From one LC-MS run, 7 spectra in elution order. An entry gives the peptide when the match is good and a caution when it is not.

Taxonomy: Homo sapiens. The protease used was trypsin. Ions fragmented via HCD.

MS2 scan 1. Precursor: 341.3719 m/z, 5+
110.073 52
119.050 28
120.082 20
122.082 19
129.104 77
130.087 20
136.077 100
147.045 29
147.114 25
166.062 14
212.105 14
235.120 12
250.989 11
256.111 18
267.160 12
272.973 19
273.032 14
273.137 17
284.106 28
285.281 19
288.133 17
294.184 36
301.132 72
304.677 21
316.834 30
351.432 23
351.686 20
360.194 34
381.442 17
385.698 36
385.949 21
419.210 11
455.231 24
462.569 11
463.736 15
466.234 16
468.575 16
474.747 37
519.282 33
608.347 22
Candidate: YHPDKNPNEGEKFK, highly likely, 90%
Theoretical neutral mass: 1701.8111 Da | Precursor mass error: +7.1 ppm | Matched intensity: 60% | Precursor neutral mass: 1701.823 Da | Order not shown by the fragments: Y1-H2, P3-N6, P7-E9, G10-K12
Interpreted peaks:
- 147.114: y(1)+
- 294.184: y(2)+
- 608.347: y(5)+
- 304.677: y(5)++
- 474.747: y(8)++
- 316.834: y(8)+++
- 301.132: b(2)+
- 129.104: y(1)-H2O+
- 130.087: y(1)-NH3+
- 267.160: y(4)-H2O++
- 360.194: y(6)-H2O++
- 466.234: y(8)-NH3++
- 273.137: a(2)+
- 212.105: internal NP
- 235.120: internal HP
- 455.231: internal PDKN
- 110.073: imm(H)
- 120.082: imm(F)
- 136.077: imm(Y)

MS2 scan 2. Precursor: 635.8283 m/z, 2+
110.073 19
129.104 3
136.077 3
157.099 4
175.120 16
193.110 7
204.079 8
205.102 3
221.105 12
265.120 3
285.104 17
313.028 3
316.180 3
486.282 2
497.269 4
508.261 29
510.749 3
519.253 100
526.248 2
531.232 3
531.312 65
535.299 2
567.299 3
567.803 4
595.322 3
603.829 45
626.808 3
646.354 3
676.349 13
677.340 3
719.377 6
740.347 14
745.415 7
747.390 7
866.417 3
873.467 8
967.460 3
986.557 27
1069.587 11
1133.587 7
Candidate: HM(+15.99)LQVDPMKR, almost certain, 99%
Theoretical neutral mass: 1269.6322 Da | Precursor mass error: +7.7 ppm | Matched intensity: 57% | Precursor neutral mass: 1269.642 Da | Order not shown by the fragments: V5-D6, P7-K9
Interpreted peaks:
- 175.120: y(1)+
- 531.312: y(4)+
- 745.415: y(6)+
- 873.467: y(7)+
- 986.557: y(8)+
- 1133.587: y(9)+
- 567.299: y(9)++
- 285.104: b(2)+
- 526.248: b(4)+
- 740.347: b(6)+
- 1069.587: y(9)-CH4SO+
- 535.299: y(9)-CH4SO++
- 221.105: b(2)-CH4SO+
- 676.349: b(6)-CH4SO+
- 603.829: parent-CH4SO++
- 110.073: imm(H)
- 567.803: y(9)++ isotope

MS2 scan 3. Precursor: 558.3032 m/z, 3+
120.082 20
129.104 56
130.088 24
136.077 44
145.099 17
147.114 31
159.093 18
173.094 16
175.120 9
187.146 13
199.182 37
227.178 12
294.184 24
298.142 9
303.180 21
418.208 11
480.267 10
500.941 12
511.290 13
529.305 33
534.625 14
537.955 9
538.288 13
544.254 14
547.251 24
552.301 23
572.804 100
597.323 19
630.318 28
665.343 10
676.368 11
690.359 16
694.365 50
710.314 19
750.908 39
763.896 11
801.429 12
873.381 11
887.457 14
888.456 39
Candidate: ATIKDIREHEWFK, almost certain, 99%
Theoretical neutral mass: 1671.8733 Da | Precursor mass error: +8.6 ppm | Matched intensity: 64% | Precursor neutral mass: 1671.888 Da | Order not shown by the fragments: I6-E10
Interpreted peaks:
- 147.114: y(1)+
- 294.184: y(2)+
- 480.267: y(3)+
- 572.804: y(8)++
- 630.318: y(9)++
- 694.365: y(10)++
- 750.908: y(11)++
- 500.941: y(11)+++
- 801.429: y(12)++
- 534.625: y(12)+++
- 173.094: b(2)+
- 529.305: b(5)+
- 597.323: b(10)++
- 690.359: b(11)++
- 763.896: b(12)++
- 129.104: y(1)-H2O+
- 130.088: y(1)-NH3+
- 511.290: b(5)-H2O+
- 145.099: a(2)+
- 552.301: parent-H2O+++
- 120.082: imm(F)
- 159.093: imm(W)

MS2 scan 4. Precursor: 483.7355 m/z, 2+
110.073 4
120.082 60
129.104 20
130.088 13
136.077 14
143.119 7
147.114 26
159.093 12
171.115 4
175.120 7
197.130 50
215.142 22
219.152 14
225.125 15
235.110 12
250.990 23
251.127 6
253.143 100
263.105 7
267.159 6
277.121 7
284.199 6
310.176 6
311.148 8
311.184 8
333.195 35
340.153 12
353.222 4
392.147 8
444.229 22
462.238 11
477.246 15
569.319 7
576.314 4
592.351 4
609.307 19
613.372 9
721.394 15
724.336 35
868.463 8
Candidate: Q(+0.98)LDFEWK, almost certain, 99%
Theoretical neutral mass: 965.4494 Da | Precursor mass error: +7.2 ppm | Matched intensity: 51% | Precursor neutral mass: 965.456 Da | Order not shown by the fragments: Q1-L2
Interpreted peaks:
- 147.114: y(1)+
- 333.195: y(2)+
- 462.238: y(3)+
- 609.307: y(4)+
- 724.336: y(5)+
- 129.104: y(1)-H2O+
- 130.088: y(1)-NH3+
- 444.229: y(3)-H2O+
- 225.125: b(2)-H2O+
- 340.153: b(3)-H2O+
- 215.142: a(2)+
- 235.110: internal DF-CO
- 263.105: internal DF
- 277.121: internal FE
- 392.147: internal DFE
- 120.082: imm(F)
- 159.093: imm(W)

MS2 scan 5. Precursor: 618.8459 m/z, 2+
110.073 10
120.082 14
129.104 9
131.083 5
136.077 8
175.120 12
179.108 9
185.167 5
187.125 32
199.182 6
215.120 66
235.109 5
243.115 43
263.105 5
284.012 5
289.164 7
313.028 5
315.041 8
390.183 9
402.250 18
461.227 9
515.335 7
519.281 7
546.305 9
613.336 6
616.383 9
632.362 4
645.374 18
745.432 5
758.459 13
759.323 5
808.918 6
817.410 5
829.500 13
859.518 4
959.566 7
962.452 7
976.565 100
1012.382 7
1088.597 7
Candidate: (+42.01)-AFFALVTNGVR, almost certain, 99%
Theoretical neutral mass: 1235.6663 Da | Precursor mass error: +8.9 ppm | Matched intensity: 46% | Precursor neutral mass: 1235.677 Da | Order not shown by the fragments: A1-F2, T7-V10
Interpreted peaks:
- 175.120: y(1)+
- 546.305: y(5)+
- 645.374: y(6)+
- 758.459: y(7)+
- 829.500: y(8)+
- 976.565: y(9)+
- 243.115: b(2)-H2O+
- 390.183: b(3)-H2O+
- 461.227: b(4)-H2O+
- 120.082: imm(F)

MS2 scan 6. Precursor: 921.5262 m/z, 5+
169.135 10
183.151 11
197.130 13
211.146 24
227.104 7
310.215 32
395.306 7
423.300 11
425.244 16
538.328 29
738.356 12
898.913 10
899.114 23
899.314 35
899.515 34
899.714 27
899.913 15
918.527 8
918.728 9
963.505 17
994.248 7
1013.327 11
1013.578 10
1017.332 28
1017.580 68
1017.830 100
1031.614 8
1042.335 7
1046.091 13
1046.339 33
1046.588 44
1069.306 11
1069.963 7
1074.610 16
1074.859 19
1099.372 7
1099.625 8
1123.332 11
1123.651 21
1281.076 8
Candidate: LPVIDPESGNTLYILTHKRILKFLKLFITEFPKPEFMSK, about even, 60%
Precursor neutral mass: 4602.595 Da
Interpreted peaks:
- 738.356: y(6)+
- 963.505: y(8)+
- 1123.332: y(27)+++
- 898.913: y(38)^5
- 211.146: b(2)+
- 310.215: b(3)+
- 423.300: b(4)+
- 538.328: b(5)+
- 1074.610: b(19)++
- 183.151: a(2)+
- 395.306: a(4)+
- 425.244: internal PVID
- 899.114: y(38)^5 isotope
- 899.314: y(38)^5 2nd isotope
- 899.515: y(38)^5 3rd isotope

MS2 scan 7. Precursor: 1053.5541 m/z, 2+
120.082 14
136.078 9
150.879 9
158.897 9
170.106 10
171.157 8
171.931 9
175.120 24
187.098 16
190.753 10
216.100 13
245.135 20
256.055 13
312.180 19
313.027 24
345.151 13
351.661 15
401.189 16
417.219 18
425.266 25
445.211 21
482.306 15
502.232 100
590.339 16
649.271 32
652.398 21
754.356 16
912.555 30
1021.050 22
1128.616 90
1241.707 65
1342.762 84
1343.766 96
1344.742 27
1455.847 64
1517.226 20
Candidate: QSFVGMLTITDFINILHR selected as M+1, about even, 60%; alternatively Q(+0.98)SFVGMLTITDFINILHR, less likely, 25%
Precursor neutral mass: 2105.094 Da (M+1 peak)
Interpreted peaks, assuming the first:
- 175.120: y(1)+
- 312.180: y(2)+
- 425.266: y(3)+
- 652.398: y(5)+
- 912.555: y(7)+
- 1128.616: y(9)+
- 1241.707: y(10)+
- 1342.762: y(11)+
- 1455.847: y(12)+
- 216.100: b(2)+
- 445.211: b(4)-NH3+
- 502.232: b(5)-NH3+
- 245.135: internal ML
- 120.082: imm(F)
- 1343.766: y(11)+ isotope